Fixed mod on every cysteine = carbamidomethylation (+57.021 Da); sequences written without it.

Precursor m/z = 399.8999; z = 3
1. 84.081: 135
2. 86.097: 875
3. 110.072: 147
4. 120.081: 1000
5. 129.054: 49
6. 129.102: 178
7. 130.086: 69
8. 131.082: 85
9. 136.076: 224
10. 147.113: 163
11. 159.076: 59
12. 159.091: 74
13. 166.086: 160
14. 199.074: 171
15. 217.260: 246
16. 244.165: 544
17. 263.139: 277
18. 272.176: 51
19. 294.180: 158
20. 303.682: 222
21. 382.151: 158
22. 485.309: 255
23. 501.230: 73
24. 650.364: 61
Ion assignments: 84.081 -> immonium K-17, 86.097 -> immonium L/I, 129.102 -> y1-18, 130.086 -> y1-17, 131.082 -> a2, 147.113 -> y1, 159.076 -> b2, 244.165 -> y2, 485.309 -> y5, 501.230 -> b6
Candidate: TGGLGDVIGALPK
Estimated confidence: 90%
Modifications: none; Bonds covered: 5 of 12; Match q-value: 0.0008; Measured neutral mass: 1196.678 Da; Order not shown by the fragments: T1-G2, G3-D6, V7-I8, G9-L11

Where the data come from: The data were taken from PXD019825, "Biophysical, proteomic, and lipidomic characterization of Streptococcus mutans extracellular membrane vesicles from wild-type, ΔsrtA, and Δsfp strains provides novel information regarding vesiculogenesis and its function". Sample source (organism): Streptococcus mutans serotype C. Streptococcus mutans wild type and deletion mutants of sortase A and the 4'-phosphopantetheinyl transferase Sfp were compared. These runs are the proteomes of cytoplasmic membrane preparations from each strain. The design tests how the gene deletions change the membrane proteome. The sample: material: cytoplasmic membrane; medium: Terleckyj defined medium; genotype: wild type. Peptides were produced with trypsin as the protease. Recorded on Q Exactive HF.